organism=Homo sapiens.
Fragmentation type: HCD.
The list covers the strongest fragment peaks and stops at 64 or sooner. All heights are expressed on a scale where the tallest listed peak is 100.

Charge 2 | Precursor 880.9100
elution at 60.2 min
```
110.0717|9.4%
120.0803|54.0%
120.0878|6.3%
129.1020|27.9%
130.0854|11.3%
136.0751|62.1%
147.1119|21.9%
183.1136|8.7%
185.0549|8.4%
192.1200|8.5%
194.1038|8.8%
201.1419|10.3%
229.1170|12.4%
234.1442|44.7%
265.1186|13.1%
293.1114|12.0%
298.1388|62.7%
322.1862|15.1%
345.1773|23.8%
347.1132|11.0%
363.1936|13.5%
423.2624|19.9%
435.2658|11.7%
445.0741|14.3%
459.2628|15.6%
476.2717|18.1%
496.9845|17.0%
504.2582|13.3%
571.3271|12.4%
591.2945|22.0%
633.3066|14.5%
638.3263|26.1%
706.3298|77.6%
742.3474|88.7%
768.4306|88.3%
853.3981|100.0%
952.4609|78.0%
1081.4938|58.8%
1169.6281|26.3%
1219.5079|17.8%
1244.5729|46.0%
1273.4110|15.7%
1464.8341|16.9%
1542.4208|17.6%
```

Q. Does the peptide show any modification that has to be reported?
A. Yes, this peptide has carbamidomethylation on C3.

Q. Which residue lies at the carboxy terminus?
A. It is lysine (K).

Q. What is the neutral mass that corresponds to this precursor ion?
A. (m/z − 1.00728) × 2 = 1759.805 Da.

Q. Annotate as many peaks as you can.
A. y1 (147.1119); y2 (234.1442); y3 (363.1936); y4 (476.2717); y5 (591.2945); y6 (706.3298); y7 (853.3981); y8 (952.4609); y9 (1081.4938); y10 (1244.5729); y1-18 (129.1020); y1-17 (130.0854); y3-18 (345.1773); EV internal (229.1170); YE-28 internal (265.1186); YE internal (293.1114); F immonium (120.0803); Y immonium (136.0751)

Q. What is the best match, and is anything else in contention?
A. KDC[Carbamidomethyl]LYEVFDDLESK
ID confidence: probable